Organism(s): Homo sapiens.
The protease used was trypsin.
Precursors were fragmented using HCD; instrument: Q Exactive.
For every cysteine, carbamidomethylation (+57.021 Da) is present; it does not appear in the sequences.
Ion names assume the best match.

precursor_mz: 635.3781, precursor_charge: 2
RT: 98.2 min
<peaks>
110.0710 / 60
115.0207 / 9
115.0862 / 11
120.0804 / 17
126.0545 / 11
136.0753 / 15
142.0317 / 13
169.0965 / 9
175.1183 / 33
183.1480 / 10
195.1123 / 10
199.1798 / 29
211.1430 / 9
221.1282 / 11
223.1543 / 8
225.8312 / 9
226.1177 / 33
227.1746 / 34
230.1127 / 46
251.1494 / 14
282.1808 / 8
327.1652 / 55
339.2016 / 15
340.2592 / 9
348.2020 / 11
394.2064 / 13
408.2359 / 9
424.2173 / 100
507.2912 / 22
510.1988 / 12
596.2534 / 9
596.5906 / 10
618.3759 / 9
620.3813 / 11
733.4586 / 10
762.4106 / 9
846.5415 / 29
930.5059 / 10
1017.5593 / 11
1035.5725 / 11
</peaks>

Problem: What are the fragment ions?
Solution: 169.0965 internal PA | 183.1480 internal LP-CO | 195.1123 internal PP | 199.1798 a2 | 211.1430 internal LP | 226.1177 internal PQ | 227.1746 b2 | 230.1127 y2 | 282.1808 internal LPA | 327.1652 y3 | 339.2016 internal PQI | 340.2592 b3 | 394.2064 internal PAPQ | 424.2173 y4 | 507.2912 internal PAPQI | 733.4586 b7 | 762.4106 y7 | 846.5415 b8 | 930.5059 y9

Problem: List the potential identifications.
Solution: LILPAPQIPPPN (near certain)

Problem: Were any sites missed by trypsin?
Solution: Missed cleavages: none.

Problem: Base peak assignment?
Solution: mz=424.2173; ion=y4; description=the last 4 residues (PPPN), charge 1+

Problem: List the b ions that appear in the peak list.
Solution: b2, b3, b7 and b8.

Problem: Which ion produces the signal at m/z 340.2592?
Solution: m/z 340.2592 is identified as b3, representing the first 3 residues (LIL), charge 1+.